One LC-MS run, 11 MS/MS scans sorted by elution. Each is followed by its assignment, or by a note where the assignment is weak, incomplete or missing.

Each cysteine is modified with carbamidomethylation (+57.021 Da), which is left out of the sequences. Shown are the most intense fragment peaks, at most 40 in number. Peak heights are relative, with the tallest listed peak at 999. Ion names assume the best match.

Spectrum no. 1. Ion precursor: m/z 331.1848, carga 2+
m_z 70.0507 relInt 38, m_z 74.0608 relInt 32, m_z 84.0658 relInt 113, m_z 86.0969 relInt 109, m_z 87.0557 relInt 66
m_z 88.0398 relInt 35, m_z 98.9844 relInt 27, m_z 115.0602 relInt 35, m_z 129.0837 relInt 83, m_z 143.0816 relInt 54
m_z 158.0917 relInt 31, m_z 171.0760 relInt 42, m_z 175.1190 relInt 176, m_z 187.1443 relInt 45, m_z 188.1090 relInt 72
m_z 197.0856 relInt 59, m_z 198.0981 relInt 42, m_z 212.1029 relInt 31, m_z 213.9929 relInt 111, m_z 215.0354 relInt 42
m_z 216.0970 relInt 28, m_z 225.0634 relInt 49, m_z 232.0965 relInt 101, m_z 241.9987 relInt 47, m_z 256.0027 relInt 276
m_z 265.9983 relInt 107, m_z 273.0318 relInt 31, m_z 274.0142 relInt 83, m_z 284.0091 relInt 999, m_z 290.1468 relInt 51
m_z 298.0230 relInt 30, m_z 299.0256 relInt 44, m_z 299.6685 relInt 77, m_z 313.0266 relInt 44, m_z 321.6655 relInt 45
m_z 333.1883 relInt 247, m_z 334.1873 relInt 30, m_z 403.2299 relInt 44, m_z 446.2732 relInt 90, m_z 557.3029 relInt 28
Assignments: nothing assigned
Best candidate: no confident match
Neutral mass: 660.355 Da

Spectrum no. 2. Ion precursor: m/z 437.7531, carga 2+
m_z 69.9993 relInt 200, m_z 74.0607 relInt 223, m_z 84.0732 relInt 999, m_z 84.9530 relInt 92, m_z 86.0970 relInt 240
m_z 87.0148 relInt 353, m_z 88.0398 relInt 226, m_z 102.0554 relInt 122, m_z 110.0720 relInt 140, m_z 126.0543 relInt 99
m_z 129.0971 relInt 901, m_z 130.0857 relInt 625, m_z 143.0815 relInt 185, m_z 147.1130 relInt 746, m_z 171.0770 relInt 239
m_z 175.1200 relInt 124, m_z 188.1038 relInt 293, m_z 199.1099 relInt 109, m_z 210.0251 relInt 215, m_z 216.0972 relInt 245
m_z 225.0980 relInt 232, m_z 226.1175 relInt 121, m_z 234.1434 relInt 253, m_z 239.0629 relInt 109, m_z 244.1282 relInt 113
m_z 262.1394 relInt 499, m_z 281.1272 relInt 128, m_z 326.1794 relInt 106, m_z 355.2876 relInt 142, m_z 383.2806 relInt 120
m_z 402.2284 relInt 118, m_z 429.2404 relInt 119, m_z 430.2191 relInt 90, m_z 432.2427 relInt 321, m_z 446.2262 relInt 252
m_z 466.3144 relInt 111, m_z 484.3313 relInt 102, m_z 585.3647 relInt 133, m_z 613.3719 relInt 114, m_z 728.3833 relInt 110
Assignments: 147.11 (y1); 130.09 (y1-NH3); 262.14 (y2); 86.10 (L/I immonium); 88.04 (D immonium); 74.06 (T immonium); 355.29 (a3); 102.06 (E immonium); 383.28 (b3); 429.24 (precursor-NH3²⁺); 613.37 (b5); 244.13 (y2-H2O); 466.31 (b4-H2O); 728.38 (b6); 484.33 (b4)
Best candidate: RLITEDK
Confidence in the match: possible
Neutral mass: 873.492 Da

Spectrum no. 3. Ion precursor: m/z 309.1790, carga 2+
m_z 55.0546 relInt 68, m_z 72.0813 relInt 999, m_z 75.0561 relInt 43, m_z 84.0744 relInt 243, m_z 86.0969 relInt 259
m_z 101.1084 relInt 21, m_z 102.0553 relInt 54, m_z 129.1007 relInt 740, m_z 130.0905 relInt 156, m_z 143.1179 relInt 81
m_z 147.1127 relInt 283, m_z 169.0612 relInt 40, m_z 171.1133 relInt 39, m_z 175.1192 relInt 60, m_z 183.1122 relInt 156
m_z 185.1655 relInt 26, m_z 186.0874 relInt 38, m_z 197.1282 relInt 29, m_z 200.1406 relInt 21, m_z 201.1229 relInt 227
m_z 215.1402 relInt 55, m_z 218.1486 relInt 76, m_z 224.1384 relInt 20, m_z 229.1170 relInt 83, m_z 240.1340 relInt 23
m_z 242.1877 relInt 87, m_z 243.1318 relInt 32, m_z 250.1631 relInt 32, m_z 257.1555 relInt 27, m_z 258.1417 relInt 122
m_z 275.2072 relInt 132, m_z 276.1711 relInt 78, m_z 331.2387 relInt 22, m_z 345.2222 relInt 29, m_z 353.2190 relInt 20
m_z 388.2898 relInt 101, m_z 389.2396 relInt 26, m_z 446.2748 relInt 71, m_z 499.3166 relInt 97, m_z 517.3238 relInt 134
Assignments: nothing assigned
Best candidate: no reliable match
Neutral mass: 616.343 Da

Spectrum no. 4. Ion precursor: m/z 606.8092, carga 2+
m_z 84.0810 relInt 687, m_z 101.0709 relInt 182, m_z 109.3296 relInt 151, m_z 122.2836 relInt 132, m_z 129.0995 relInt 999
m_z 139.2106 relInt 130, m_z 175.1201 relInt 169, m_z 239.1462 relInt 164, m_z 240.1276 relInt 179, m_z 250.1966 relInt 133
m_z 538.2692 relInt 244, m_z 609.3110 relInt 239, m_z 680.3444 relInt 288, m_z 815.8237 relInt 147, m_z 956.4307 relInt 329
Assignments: 84.08 (K-NH3 immonium); 680.34 (y6); 538.27 (y4); 609.31 (y5); 101.07 (Q immonium); 175.12 (y1); 239.15 (b2-H2O)
Best candidate: KQFEAAPHER
Confidence in the match: probable
Mods: none; Bonds covered: 4 of 9; Neutral mass: 1211.604 Da

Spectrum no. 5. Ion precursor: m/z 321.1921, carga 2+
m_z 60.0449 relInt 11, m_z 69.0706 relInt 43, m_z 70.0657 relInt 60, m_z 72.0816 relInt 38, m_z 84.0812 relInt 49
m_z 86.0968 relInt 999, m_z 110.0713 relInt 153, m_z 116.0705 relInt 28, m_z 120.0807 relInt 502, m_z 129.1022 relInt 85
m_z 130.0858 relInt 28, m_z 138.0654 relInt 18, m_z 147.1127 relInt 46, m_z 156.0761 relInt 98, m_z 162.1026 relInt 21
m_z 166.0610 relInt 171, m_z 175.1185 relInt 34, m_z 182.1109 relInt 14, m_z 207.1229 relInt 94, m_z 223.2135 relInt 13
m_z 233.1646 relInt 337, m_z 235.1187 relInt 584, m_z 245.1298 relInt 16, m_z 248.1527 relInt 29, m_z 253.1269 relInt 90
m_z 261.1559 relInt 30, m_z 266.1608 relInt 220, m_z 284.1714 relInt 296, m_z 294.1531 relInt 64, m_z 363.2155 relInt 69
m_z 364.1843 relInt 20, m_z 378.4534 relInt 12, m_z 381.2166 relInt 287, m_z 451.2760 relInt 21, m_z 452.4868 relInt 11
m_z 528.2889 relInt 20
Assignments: nothing assigned
Best candidate: unknown
Neutral mass: 640.370 Da

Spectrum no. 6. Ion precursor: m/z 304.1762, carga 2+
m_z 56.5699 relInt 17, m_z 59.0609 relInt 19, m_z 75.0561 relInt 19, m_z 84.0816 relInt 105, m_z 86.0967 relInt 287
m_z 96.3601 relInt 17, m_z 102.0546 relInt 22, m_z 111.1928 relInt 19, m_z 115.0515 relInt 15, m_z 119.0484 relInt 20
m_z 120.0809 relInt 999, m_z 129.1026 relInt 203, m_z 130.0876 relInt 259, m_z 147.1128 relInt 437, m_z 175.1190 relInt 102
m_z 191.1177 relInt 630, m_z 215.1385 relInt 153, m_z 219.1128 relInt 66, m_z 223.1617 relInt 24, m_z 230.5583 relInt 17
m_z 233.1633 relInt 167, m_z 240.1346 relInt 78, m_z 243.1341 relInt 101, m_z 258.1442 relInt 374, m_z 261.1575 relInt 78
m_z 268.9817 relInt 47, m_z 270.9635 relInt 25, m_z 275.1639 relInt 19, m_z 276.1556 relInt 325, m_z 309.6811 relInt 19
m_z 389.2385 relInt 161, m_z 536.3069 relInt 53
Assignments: nothing assigned
Best candidate: unidentified
Neutral mass: 606.338 Da

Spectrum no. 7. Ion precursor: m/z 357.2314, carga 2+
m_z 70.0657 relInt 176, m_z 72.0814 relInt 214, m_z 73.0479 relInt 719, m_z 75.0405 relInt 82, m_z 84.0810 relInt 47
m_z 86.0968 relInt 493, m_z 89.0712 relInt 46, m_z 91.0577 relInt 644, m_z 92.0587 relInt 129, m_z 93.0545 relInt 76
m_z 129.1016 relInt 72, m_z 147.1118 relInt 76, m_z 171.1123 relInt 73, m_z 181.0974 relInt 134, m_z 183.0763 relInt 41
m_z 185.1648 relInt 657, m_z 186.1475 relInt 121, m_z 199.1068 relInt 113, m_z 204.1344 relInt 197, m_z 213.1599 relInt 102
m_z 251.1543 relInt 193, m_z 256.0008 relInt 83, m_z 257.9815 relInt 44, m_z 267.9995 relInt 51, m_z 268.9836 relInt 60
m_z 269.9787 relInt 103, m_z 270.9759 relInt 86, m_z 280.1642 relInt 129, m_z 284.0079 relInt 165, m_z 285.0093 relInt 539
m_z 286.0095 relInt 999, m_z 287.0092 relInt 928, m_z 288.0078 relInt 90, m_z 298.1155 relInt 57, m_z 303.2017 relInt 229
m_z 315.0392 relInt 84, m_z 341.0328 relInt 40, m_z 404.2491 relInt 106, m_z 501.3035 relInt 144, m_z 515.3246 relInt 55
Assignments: 185.16 (a2); 86.10 (L/I immonium); 303.20 (y3); 72.08 (V immonium); 204.13 (y2); 251.15 (y5²⁺); 70.07 (P immonium); 501.30 (y5); 404.25 (y4); 213.16 (b2); 147.11 (y1); 129.10 (y1-H2O); 84.08 (K-NH3 immonium)
Best candidate: LVPTVGK
Confidence in the match: likely
Neutral mass: 712.448 Da

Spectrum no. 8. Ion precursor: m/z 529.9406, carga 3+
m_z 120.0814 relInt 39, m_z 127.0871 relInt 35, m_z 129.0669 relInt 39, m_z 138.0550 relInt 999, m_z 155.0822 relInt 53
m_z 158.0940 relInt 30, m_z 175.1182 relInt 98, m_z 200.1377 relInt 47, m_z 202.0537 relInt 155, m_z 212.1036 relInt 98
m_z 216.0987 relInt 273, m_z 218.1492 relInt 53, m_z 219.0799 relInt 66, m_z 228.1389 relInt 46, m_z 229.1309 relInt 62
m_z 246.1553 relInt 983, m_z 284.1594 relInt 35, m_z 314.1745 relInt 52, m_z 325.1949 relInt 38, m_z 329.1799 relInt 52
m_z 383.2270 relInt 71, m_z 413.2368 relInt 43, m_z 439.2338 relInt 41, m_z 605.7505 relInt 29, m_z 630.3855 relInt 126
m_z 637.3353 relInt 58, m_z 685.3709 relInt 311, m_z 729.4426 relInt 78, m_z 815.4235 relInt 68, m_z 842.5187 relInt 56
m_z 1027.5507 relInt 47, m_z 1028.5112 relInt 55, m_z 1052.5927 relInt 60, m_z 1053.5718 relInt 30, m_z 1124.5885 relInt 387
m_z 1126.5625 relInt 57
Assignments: 246.16 (y2); 685.37 (y6); 175.12 (y1); 815.42 (y7-NH3); 219.08 (b2); 229.13 (y2-NH3); 1028.51 (y9-NH3); 155.08 (b2-CH4SO); 1027.55 (y9-H2O); 120.08 (F immonium); 158.09 (y1-NH3)
Best candidate: AM(ox)PNLNVFRPADAR
Confidence in the match: probable
Mods: oxidation on M2; Bonds covered: 4 of 13; Neutral mass: 1586.800 Da

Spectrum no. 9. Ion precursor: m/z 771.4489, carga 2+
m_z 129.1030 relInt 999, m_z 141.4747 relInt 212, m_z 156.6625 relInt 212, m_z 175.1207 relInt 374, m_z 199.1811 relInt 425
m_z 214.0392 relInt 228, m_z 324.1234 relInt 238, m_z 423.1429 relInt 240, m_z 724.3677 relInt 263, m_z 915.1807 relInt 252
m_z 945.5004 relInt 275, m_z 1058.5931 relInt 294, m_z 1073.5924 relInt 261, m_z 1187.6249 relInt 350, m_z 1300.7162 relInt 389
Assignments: 1300.72 (y11); 175.12 (y1); 1187.62 (y10); 1058.59 (y9); 945.50 (y8)
Best candidate: KLLELDEIQTAIR
Confidence in the match: probable
Mods: none; Bonds covered: 5 of 12; Neutral mass: 1540.883 Da

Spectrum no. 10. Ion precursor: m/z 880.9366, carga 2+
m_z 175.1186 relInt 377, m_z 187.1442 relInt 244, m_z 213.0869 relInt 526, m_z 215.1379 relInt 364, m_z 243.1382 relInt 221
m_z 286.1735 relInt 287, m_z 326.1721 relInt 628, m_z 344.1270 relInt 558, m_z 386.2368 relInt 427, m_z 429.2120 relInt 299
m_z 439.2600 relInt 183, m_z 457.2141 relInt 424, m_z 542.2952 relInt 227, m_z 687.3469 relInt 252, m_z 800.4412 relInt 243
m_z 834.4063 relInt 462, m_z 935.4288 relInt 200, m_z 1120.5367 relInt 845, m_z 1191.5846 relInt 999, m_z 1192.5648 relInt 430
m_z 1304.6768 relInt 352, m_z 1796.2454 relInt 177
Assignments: 1191.58 (y11); 1120.54 (y10); 326.17 (int(PDL)); 344.13 (b3); 213.09 (int(PD)); 834.41 (y7); 457.21 (b4); 175.12 (y1); 1304.68 (y12)
Best candidate: MPDLLAGQTPNVFSDR
Confidence in the match: probable
Mods: none; Bonds covered: 6 of 15; Neutral mass: 1759.859 Da

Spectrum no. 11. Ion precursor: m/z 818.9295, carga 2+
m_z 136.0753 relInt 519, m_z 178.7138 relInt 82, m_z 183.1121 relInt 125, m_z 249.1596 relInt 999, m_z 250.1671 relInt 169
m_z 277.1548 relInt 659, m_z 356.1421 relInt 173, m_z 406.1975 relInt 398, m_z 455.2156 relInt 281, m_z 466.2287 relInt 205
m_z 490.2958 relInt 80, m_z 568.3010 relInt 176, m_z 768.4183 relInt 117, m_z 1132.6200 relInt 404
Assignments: 249.16 (a2); 277.15 (b2); 136.08 (Y immonium); 406.20 (b3); 455.22 (int(EVPE)); 466.23 (y4); 568.30 (int(PEEVL)); 356.14 (int(PEE))
Best candidate: YLEVPEEVLVTSMK
Confidence in the match: possible
Neutral mass: 1635.844 Da

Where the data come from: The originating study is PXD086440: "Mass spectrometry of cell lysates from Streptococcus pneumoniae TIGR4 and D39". Organisms in this study: Streptococcus pneumoniae TIGR4 and Streptococcus pneumoniae D39. Proteolysis was carried out with trypsin. Instrument = Q Exactive HF.